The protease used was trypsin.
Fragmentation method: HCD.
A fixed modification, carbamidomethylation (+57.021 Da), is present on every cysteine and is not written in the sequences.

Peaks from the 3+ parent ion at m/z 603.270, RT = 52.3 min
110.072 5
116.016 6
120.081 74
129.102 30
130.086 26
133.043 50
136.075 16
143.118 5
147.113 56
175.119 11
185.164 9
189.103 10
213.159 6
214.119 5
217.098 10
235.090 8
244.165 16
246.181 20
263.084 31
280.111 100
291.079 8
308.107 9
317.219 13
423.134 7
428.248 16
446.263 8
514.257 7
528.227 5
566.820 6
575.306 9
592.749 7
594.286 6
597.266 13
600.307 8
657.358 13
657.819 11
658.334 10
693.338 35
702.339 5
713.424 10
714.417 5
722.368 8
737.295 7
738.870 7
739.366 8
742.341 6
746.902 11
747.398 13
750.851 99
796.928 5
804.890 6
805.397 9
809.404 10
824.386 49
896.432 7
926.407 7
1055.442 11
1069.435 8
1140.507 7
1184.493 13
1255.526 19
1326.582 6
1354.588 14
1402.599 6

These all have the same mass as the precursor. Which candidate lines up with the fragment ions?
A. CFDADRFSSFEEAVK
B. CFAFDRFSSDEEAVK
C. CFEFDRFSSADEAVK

Choice A (CFDADRFSSFEEAVK).

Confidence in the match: almost certain, 99%
Annotation: 280.11: a2; 750.85: y13++; 120.08: imm. F; 147.11: y1; 133.04: a1; 824.39: y14++; 693.34: y12++; 129.10: y1-H2O; 130.09: y1-NH3; 246.18: y2; 428.25: y4-H2O; 317.22: y3; 597.27: precursor-H2O+++; 657.82: y11++; 809.40: y7; 308.11: b2; 575.31: y5; 722.37: y6; 600.31: y10++; 446.26: y4; 737.30: b12-H2O++; 896.43: y8; 423.13: b3; 742.34: y13-NH3++